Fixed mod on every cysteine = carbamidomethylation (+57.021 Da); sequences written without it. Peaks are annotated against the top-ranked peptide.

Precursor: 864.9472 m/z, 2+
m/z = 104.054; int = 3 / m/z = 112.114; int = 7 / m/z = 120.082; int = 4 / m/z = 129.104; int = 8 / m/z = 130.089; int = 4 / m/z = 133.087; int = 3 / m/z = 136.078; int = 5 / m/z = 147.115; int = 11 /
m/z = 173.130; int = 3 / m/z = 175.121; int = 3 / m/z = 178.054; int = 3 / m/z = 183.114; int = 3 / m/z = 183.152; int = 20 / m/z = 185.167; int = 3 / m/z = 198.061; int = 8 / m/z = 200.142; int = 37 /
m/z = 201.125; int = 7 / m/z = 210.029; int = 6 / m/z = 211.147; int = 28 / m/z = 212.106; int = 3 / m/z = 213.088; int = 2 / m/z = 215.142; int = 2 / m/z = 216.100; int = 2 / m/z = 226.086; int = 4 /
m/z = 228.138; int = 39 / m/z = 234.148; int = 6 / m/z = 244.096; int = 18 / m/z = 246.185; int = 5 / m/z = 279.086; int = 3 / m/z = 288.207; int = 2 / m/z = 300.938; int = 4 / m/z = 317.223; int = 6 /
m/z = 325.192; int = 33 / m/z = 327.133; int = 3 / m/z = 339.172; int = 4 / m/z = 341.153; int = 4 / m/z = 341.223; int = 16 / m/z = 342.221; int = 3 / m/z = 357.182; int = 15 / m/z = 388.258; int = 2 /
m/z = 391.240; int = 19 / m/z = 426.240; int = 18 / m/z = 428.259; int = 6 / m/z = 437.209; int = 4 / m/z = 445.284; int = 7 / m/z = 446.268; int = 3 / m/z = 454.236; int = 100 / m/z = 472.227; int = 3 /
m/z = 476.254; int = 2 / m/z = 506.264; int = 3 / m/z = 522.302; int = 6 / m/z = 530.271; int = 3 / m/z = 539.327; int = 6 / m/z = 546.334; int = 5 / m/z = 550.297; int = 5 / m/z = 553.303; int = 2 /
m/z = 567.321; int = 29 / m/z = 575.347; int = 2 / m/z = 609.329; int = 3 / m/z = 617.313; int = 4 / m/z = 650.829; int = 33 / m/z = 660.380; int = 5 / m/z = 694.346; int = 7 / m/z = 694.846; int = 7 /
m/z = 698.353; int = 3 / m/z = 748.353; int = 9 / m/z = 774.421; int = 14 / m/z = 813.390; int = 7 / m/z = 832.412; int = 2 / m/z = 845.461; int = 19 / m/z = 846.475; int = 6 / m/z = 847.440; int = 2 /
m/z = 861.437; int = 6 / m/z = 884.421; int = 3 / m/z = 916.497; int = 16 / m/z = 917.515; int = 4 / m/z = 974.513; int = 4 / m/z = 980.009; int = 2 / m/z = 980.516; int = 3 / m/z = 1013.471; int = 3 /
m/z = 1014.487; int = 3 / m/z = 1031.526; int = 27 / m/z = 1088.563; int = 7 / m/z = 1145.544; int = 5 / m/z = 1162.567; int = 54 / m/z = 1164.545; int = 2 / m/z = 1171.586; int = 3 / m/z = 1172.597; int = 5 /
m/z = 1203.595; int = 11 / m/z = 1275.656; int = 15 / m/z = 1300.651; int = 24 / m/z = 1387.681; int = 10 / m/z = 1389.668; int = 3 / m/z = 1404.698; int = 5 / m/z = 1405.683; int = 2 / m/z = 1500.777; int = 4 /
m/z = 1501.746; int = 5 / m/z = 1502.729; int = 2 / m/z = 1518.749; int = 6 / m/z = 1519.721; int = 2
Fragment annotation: 104.054 is M immonium | 112.114 is a1 | 129.104 is y1-H2O | 130.089 is y1-NH3 | 147.115 is y1 | 183.152 is a2 | 211.147 is b2 | 216.100 is int. NT | 226.086 is int. NE-H2O | 244.096 is int. NE | 246.185 is y2 | 317.223 is y3 | 325.192 is b3 | 339.172 is int. NEI-H2O | 357.182 is int. NEI | 388.258 is y4 | 426.240 is a4 | 428.259 is y5-NH3 | 437.209 is b4-NH3 | 445.284 is y5 | 454.236 is b4 | 539.327 is a5 | 546.334 is y6 | 550.297 is b5-NH3 | 567.321 is b5 | 660.380 is y7 | 694.346 is y14-NH3^2 | 694.846 is y14-NH3^2+i | 774.421 is y8 | 813.390 is b7 | 845.461 is y9 | 916.497 is y10 | 1031.526 is y11 | 1145.544 is y12-NH3 | 1162.567 is y12 | 1275.656 is y13 | 1387.681 is y14-NH3 | 1404.698 is y14 | 1518.749 is y15
Top hit: [+26.0157]-LANEIMDAANNTGAAVK
Match probability: 0.85
PTMs: an acetaldehyde adduct on the N-terminus | Theoretical neutral mass: 1727.8512 Da | Precursor mass error: +16.5 ppm | Share of listed intensity explained: 59% | Backbone bonds with an ion: 15 of 16 | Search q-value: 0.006 | From protein: Small ribosomal subunit protein uS7 (rpsG, A0A1D2LJ94) | Protein positions: 120-136 | Observed mass: 1727.880 Da | Order not shown by the fragments: L1-A2

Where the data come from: Experimental condition: material: bacterial cells; medium: meat simulation medium; time: exponential growth phase. Cleaved with trypsin. The instrument in this experiment was Q Exactive HF-X; ions were fragmented by HCD.